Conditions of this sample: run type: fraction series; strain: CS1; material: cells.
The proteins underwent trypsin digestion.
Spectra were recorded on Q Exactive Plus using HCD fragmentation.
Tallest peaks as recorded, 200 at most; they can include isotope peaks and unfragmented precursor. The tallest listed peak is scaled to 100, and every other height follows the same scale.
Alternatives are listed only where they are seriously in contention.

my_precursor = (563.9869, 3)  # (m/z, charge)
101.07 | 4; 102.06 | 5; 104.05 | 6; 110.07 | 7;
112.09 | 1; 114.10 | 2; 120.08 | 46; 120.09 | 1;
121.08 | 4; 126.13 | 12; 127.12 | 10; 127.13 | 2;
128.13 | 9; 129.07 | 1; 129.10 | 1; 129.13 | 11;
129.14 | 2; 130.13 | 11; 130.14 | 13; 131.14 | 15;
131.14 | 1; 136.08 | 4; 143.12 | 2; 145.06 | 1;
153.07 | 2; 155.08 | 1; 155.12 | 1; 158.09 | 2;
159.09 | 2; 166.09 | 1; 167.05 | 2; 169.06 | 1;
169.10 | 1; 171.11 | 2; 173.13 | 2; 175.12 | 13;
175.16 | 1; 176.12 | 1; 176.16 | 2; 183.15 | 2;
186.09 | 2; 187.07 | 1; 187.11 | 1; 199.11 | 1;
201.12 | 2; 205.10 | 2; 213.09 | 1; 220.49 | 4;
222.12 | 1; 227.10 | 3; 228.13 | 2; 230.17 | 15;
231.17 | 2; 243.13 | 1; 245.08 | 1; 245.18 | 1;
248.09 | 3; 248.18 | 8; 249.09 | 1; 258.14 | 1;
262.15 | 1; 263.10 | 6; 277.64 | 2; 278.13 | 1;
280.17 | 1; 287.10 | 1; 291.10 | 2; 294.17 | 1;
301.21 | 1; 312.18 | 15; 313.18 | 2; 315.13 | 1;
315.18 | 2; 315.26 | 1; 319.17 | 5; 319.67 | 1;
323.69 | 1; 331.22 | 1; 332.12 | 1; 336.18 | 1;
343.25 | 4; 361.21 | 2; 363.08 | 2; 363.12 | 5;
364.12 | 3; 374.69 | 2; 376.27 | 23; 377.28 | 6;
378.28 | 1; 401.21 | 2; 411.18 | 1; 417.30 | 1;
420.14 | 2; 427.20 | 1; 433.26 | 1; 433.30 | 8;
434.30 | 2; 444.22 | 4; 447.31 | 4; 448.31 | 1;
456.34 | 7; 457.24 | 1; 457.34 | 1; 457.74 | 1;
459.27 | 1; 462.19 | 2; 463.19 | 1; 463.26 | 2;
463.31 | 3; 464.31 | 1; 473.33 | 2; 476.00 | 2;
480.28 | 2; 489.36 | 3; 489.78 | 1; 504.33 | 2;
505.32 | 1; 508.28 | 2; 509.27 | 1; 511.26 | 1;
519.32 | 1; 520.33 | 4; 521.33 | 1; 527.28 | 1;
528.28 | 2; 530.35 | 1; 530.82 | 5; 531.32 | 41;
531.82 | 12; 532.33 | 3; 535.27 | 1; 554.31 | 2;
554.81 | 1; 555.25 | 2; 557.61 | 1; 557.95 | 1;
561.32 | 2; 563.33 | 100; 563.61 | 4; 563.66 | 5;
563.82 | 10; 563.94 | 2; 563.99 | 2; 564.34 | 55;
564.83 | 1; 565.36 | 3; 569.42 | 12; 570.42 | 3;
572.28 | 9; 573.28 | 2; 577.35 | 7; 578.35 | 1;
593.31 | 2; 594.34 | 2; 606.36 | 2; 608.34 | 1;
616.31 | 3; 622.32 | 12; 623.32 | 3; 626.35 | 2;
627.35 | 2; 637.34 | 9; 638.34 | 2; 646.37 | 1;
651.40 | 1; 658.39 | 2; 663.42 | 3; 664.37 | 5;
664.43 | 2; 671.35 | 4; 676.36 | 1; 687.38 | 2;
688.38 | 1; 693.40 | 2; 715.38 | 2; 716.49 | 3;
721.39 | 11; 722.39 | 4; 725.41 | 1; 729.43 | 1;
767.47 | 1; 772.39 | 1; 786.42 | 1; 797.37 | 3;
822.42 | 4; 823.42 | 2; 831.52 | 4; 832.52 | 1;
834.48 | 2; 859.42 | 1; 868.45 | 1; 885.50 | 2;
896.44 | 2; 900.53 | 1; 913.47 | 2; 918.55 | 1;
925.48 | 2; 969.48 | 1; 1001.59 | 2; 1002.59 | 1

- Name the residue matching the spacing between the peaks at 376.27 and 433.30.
  Gap of 57.03 observed, consistent with residue mass 57.02 for glycine (G).

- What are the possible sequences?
  QGEIVVVMGLSGSGK[TMT6plex] - high

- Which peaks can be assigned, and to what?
  y1 = 376.27; intact tag = 230.17; reporter ion = 131.14; reporter ion = 130.14; reporter ion = 126.13; reporter ion = 129.13; reporter ion = 130.13; reporter ion = 127.12; reporter ion = 128.13; y2 = 433.30; y4 = 577.35; immonium M = 104.05; y1 isotope = 377.28; immonium E = 102.06; y5 = 664.37; y3 = 520.33; a1 = 101.07; b6 = 626.35; b9-NH3 = 896.44; y2 isotope = 434.30; reporter ion = 127.13; b6 isotope = 627.35; b9 = 913.47; y7 = 834.48; reporter ion = 129.14; a2 = 158.09; intact tag isotope = 231.17; b2 = 186.09; b7 = 725.41; y4 isotope = 578.35; y4-H2O^2 = 280.17; y1 2nd isotope = 378.28; b4-NH3 = 411.18; y5-H2O = 646.37; b3 = 315.13; b5-H2O = 509.27; y3 isotope = 521.33; reporter ion = 131.14; b2-NH3 = 169.06; b5 = 527.28; y5-H2O^2 = 323.69; b6-H2O = 608.34

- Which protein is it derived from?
  Glycine betaine/L-proline ABC transporter ATP-binding protein (DQK91_00750, A0A6P1ZPP9), residues 52 to 66.

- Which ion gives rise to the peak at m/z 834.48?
  m/z 834.48 corresponds to y7, i.e. the last 7 residues (GLSGSGK), charge 1+.

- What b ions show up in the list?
  b2, b3, b5, b6, b7 and b9.

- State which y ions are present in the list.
  y1, y2, y3, y4, y5 and y7.